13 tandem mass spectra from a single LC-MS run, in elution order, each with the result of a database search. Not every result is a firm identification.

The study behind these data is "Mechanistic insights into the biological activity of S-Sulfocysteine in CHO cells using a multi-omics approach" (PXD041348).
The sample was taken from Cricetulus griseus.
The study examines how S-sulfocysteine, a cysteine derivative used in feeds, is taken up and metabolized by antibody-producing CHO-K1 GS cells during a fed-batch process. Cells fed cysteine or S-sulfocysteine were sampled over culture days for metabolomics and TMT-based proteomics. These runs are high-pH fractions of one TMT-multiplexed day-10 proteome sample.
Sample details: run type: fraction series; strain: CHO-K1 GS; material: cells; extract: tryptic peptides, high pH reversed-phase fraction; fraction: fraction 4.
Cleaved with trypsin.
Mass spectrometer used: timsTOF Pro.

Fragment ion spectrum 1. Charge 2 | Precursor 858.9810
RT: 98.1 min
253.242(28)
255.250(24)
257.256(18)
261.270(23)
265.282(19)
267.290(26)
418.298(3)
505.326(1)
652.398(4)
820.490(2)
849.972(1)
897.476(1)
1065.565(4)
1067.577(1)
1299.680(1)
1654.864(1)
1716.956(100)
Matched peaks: 897.476 y(5) | 1065.565 y(7) +PA | 1299.680 y(9) +SF | 418.298 b(1) +(+304.21)-I | 505.326 b(2) +S | 652.398 b(3) +F | 820.490 b(5) +PA | 849.972 precursor-18(2+) | 1716.956 precursor
Matches:
1. (+304.21)-ISFPATGC(+57.02)QK(+304.21), fairly high, 85%
2. anything else, very low, 15%
Modifications: a TMTpro tag on the N-terminus, carbamidomethylation on C8 and a TMTpro tag on K10; Molecular formula: C64[13C]14H127N15[15N]4O21S; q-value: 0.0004; Peptide ends: one end was not made by the enzyme

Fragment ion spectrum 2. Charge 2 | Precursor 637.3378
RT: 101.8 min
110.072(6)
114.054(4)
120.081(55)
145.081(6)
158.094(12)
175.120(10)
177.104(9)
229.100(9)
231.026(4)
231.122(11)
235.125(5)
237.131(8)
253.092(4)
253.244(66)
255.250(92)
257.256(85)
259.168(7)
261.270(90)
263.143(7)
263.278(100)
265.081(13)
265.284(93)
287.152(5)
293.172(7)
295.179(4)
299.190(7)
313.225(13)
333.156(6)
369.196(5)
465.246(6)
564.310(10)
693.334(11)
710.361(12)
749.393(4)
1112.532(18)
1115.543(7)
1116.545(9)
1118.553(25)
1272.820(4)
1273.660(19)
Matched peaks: 175.120 y(1) +R | 710.361 y(6) | 465.246 b(1) +(+304.21)-C(+57.02) | 564.310 b(2) +V | 158.094 y(1)-17 | 693.334 y(6)-17 | 1273.660 precursor | 120.081 F immonium
Matches:
1. (+304.21)-C(+57.02)VPSFGFR, very low, 35%
2. anything else, medium, 65%

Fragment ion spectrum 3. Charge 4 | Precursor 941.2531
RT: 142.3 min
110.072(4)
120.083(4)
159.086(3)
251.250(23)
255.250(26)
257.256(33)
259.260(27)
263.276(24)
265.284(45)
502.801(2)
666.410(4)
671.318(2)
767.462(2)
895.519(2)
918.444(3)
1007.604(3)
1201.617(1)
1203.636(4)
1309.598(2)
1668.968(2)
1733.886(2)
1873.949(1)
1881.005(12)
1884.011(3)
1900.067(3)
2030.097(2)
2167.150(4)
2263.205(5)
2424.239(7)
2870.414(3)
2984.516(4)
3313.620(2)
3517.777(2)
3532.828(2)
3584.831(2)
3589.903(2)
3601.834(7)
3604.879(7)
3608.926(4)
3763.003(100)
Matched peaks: 666.410 y(3) +QSK(+304.21) | 1007.604 y(6) +DLI | 2263.205 y(14) | 1733.886 b(12) | 2870.414 b(19) | 110.072 H immonium | 120.083 F immonium
Matches:
1. (+304.21)-FIQESIFGIC(+57.02)PHM(+15.99)TEDN(-17.03)K(+304.21)DLIQSK(+304.21), very low, 20%
2. (+304.21)-FIQ(-17.03)ESIFGIC(+57.02)PHM(+15.99)TEDNK(+304.21)DLIQSK(+304.21), very low, 10%
3. anything else, medium, 70%

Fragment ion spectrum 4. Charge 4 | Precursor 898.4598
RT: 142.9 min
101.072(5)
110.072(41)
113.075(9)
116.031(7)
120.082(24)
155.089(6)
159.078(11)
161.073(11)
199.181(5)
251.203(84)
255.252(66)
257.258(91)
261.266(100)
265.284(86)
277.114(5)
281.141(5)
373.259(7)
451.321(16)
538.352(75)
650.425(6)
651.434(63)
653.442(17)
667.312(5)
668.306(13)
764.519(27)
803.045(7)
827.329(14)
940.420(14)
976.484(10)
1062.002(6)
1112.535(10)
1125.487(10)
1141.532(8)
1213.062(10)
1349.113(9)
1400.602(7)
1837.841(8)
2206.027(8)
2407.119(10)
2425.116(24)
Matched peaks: 451.321 y(1) +K(+304.21) | 538.352 y(2) +S | 651.434 y(3) +I | 764.519 y(4) +L | 667.312 b(3) +(+304.21)-SC(+57.02)D | 827.329 b(4) +C(+57.02) | 940.420 b(5) +L | 1125.487 b(7) +QG | 1400.602 b(9) +FQ | 976.484 b(14)(2+) | 1062.002 b(17)(2+) +GGG | 1112.535 b(18)(2+) +T | 2425.116 b(21) +GSG | 1213.062 b(21)(2+) | 2206.027 b(18)-18 | 2407.119 b(21)-18 | 1349.113 b(24)-17(2+) | 159.078 internal GT | 101.072 Q immonium | 110.072 H immonium | 120.082 F immonium
Matches:
1. (+304.21)-SC(+57.02)DC(+57.02)LQGFQLTHSLGGGTGSGMGTLLISK(+304.21), fairly high, 90%
Modifications: a TMTpro tag on the N-terminus, carbamidomethylation on C2, carbamidomethylation on C4 and a TMTpro tag on K29; Molecular formula: C140[13C]14H254N38[15N]4O49S3; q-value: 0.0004; Peptide ends: one end was not made by the enzyme

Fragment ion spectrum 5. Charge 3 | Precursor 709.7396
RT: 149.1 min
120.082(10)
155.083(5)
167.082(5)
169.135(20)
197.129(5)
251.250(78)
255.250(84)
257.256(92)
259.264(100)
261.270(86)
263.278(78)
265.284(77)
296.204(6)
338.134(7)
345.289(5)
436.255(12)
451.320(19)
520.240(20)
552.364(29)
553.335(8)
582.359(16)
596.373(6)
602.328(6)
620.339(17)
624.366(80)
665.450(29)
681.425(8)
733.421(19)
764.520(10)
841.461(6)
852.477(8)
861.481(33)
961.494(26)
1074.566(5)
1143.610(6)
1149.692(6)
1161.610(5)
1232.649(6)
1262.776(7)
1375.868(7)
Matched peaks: 451.320 y(1) +K(+304.21) | 552.364 y(2) +T | 665.450 y(3) +L | 764.520 y(4) +V | 861.481 y(13)(2+) | 553.335 b(2) +(+304.21)-TF | 624.366 b(3) +A | 961.494 b(6) +PEE(-18.01) | 1161.610 b(8) +IS | 1232.649 b(9) +A | 1149.692 y(8)-17 | 852.477 y(13)-18(2+) | 1143.610 b(8)-18 | 596.373 a(3) | 338.134 internal PEE(-18.01) | 120.082 F immonium
Matches:
1. (+304.21)-TFAPEE(-18.01)ISAMVLTK(+304.21), low, 45%
2. (+304.21)-TFAPE(-18.01)EISAMVLTK(+304.21), low, 45%

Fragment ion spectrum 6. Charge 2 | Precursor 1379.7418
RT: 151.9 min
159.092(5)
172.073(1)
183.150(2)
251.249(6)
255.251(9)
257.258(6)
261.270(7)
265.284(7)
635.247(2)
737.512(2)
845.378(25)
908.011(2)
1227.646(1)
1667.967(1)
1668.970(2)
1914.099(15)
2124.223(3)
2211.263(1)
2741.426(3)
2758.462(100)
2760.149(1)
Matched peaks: 635.247 y(6) | 845.378 y(8) +PI | 737.512 b(1) +(+304.21)-K(+304.21) | 1667.967 b(10) | 908.011 b(11)(2+) +F | 1914.099 b(12) +V | 2124.223 b(14) +PI | 2211.263 b(15) +S | 2758.462 precursor | 159.092 W immonium
Matches:
1. (+304.21)-K(+304.21)IGYNPDTVAFVPISGWNGD, fairly high, 90%
Modifications: a TMTpro tag on the N-terminus and a TMTpro tag on K1; Molecular formula: C115[13C]14H194N26[15N]4O36; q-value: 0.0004; Peptide ends: one end was not made by the enzyme

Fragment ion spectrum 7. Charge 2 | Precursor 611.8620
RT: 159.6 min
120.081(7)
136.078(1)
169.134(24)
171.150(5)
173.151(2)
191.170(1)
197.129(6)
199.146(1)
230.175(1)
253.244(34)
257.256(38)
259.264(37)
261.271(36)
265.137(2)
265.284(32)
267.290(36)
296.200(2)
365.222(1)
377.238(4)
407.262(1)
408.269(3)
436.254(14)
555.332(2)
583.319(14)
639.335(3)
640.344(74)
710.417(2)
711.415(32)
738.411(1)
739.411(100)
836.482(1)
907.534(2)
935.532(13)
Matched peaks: 436.254 b(1) +(+304.21)-M | 583.319 b(2) +F | 640.344 b(3) +G | 739.411 b(4) +V | 935.532 b(6) +PV | 555.332 a(2) | 711.415 a(4) | 907.534 a(6) | 169.134 internal VP-28 | 197.129 internal VP | 120.081 F immonium
Matches:
1. (+304.21)-MFGVPVVVA, high, 98%
Modifications: a TMTpro tag on the N-terminus; Molecular formula: C52[13C]7H96N10[15N]2O13S; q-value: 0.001; Peptide ends: one end was not made by the enzyme

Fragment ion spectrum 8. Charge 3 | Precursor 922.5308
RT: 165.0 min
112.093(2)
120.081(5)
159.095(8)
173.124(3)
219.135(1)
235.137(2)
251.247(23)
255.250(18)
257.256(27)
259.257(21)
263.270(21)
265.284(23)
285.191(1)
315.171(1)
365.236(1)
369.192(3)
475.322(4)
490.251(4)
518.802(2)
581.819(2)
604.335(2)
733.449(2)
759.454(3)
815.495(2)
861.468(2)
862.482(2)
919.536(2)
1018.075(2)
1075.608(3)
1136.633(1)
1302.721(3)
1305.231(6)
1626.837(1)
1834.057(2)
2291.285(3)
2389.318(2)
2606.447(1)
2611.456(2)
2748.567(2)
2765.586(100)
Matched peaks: 815.495 y(11)(2+) | 1834.057 y(13) +GF | 2291.285 y(17) | 475.322 b(2) +(+304.21)-AV | 861.468 b(5) +WAE | 2765.586 precursor | 120.081 F immonium
Matches:
1. (+304.21)-AVWAEAGFLPETELLNLRK(+304.21), low, 50%
2. anything else, low, 50%

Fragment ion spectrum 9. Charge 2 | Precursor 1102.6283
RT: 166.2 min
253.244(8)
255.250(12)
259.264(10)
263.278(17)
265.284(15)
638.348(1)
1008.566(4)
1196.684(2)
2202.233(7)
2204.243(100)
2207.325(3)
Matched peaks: 1196.684 y(8) | 638.348 b(3) +(+304.21)-FAD | 1008.566 b(7) | 2204.243 precursor
Matches:
1. (+304.21)-FADSLGIPFLETSAK(+304.21), low, 60%
2. anything else, low, 40%

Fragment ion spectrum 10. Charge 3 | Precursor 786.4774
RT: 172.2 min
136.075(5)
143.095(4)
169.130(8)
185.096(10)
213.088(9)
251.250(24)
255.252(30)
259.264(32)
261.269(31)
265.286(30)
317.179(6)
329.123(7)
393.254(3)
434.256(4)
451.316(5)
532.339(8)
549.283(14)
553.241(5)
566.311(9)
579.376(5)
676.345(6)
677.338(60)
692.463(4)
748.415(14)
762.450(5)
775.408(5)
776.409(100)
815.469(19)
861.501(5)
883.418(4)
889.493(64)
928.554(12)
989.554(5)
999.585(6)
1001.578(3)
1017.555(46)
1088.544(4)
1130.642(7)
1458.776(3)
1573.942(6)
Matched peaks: 451.316 y(1) +K(+304.21) | 579.376 y(2) +Q | 692.463 y(3) +I | 532.339 b(3) +(+304.21)-GLG | 815.469 b(5) +PW | 928.554 b(6) +L | 999.585 b(7) +A
Matches:
1. (+304.21)-GLGPWLAVEIPDLIQK(+304.21), fairly high, 85%
2. anything else, very low, 15%
Modifications: a TMTpro tag on the N-terminus and a TMTpro tag on K16; Molecular formula: C99[13C]14H183N21[15N]4O28; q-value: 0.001; Peptide ends: one end was not made by the enzyme

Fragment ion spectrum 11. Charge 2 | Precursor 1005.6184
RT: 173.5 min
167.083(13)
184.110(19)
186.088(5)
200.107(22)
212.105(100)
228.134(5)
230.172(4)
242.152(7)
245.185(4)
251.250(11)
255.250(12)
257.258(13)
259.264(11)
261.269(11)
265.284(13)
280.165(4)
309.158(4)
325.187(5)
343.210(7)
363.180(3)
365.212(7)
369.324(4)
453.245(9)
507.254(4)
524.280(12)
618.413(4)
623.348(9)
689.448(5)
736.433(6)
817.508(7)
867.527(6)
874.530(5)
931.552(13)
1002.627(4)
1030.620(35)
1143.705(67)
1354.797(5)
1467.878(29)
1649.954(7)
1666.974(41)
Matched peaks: 245.185 y(2) +LL | 867.527 y(8) | 618.413 b(3) +(+304.21)-VTI | 689.448 b(4) +A | 817.508 b(5) +Q | 874.530 b(6) +G | 931.552 b(7) +G | 1030.620 b(8) +V | 1143.705 b(9) +L | 1354.797 b(11) +PN | 1467.878 b(12) +I | 1666.974 b(14) +QA | 1649.954 b(14)-17 | 1002.627 a(8) | 186.088 internal QG | 228.134 internal NI | 325.187 internal LPN | 453.245 internal PNIQ | 524.280 internal PNIQA | 623.348 internal PNIQAV
Matches:
1. (+304.21)-VTIAQGGVLPNIQAVLL, high, 99%
Modifications: a TMTpro tag on the N-terminus; Molecular formula: C86[13C]7H161N21[15N]2O25; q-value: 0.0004; Peptide ends: one end was not made by the enzyme

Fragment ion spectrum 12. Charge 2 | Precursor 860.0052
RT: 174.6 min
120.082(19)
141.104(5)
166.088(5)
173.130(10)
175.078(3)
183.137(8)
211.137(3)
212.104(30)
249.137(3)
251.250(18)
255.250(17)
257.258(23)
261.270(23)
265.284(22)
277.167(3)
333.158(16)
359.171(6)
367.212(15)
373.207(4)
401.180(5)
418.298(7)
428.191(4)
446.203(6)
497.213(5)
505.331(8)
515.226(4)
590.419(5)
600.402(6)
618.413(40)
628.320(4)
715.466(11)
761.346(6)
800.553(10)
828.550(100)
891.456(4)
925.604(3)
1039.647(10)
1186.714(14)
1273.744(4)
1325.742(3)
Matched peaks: 891.456 y(8) | 418.298 b(1) +(+304.21)-I | 505.331 b(2) +S | 618.413 b(3) +L | 715.466 b(4) +P | 828.550 b(5) +L | 925.604 b(6) +P | 1039.647 b(7) +N | 1186.714 b(8) +F | 1273.744 b(9) +S | 600.402 b(3)-18 | 590.419 a(3) | 800.553 a(5) | 212.104 internal PN | 359.171 internal PNF | 446.203 internal PNFS | 120.082 F immonium
Matches:
1. (+304.21)-ISLPLPNFSSLNL, high, 99%
Modifications: a TMTpro tag on the N-terminus; Molecular formula: C74[13C]7H132N16[15N]2O22; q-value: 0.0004; Peptide ends: one end was not made by the enzyme

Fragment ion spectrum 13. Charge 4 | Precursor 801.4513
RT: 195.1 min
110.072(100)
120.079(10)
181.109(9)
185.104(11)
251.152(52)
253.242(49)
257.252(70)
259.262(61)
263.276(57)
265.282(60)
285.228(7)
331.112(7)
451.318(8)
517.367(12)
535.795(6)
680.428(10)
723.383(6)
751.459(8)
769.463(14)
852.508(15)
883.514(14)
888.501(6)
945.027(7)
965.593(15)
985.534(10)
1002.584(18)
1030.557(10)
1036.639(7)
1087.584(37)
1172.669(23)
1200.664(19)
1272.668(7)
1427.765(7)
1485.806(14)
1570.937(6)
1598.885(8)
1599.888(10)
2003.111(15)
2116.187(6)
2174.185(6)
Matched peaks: 451.318 y(1) +K(+304.21) | 680.428 y(3) +TQ | 751.459 y(4) +A | 852.508 y(5) +T | 965.593 y(6) +I | 1036.639 y(7) +A | 2116.187 y(17)-17 | 1200.664 y(20)-18(2+) | 110.072 H immonium
Matches:
1. (+304.21)-LIHDN(+0.98)LGIVEGLM(+15.99)TTVHAITATQK(+304.21) at M+2, medium, 70%
2. (+304.21)-LIHDNLGIVEGLM(+15.99)TTVHAITATQK(+304.21) at M+3, very low, 15%
3. anything else, very low, 15%